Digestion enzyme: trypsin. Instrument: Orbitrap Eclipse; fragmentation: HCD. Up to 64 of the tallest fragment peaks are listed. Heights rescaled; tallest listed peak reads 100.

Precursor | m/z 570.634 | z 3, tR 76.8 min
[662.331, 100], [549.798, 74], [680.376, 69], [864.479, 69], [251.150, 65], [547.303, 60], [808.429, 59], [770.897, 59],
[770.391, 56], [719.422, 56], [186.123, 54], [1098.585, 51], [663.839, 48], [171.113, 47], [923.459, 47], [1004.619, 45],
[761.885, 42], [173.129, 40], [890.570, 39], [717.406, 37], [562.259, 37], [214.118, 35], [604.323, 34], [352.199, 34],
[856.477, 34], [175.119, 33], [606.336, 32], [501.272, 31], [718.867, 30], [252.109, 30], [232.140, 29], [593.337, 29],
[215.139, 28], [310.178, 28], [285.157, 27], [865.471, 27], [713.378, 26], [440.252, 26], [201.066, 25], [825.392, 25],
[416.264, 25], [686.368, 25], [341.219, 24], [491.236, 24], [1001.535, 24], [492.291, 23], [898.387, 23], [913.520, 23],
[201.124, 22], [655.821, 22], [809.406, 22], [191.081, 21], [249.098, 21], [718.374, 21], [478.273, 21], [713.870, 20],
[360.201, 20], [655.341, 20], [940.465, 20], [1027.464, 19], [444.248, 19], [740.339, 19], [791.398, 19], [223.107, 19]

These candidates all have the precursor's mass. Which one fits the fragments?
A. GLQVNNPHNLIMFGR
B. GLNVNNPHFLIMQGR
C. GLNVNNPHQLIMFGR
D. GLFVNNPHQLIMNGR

B, sequence GLNVNNPHFLIMQGR.

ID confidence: high
Peak labels:
| m/z | ion |
|---|---|
| 171.113 | b2 |
| 175.119 | y1 |
| 232.140 | y2 |
| 285.157 | b3 |
| 360.201 | y3 |
| 491.236 | y4 |
| 501.272 | y8^2 |
| 549.798 | y9^2 |
| 604.323 | y5 |
| 663.839 | y11^2 |
| 713.378 | y12^2 |
| 717.406 | y6 |
| 761.885 | y13-NH3^2 |
| 770.391 | y13^2 |
| 770.897 | y13^2 iso1 |
| 864.479 | y7 |
| 1001.535 | y8 |
| 1098.585 | y9 |